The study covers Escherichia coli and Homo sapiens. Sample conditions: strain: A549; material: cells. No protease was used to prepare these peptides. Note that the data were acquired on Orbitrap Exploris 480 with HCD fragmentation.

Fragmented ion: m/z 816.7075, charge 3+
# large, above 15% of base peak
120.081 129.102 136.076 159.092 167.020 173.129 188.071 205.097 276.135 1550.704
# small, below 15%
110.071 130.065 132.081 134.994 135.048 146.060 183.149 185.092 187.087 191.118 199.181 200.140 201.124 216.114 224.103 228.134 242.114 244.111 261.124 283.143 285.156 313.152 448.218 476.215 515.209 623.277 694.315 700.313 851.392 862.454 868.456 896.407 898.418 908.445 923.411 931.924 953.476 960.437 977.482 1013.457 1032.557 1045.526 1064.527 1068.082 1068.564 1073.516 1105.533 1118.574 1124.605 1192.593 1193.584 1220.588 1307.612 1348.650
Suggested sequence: GWNEGRPYLFQSDPSGAYFAW
How sure: 0.99
Could also be: none close
Mods: none | Precursor error: +1.5 ppm | Bond coverage: 12 of 20 | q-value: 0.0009 | Taxon: Homo sapiens
Interpreted peaks: 120.081: immonium F, 136.076: immonium Y, 159.092: immonium W, 185.092: int PS, 187.087: y1-18, 205.097: y1, 216.114: a2, 224.103: int PSG-18, 242.114: int PSG, 244.111: b2, 261.124: int PY, 276.135: y2, 313.152: int PSGA, 476.215: int PSGAY, 700.313: b6, 896.407: b16^2+, 898.418: y8, 923.411: b17-17^2+, 931.924: b17^2+, 960.437: b8, 1013.457: b18^2+, 1045.526: a9, 1073.516: b9, 1192.593: a10, 1220.588: b10, 1348.650: b11, 1550.704: b13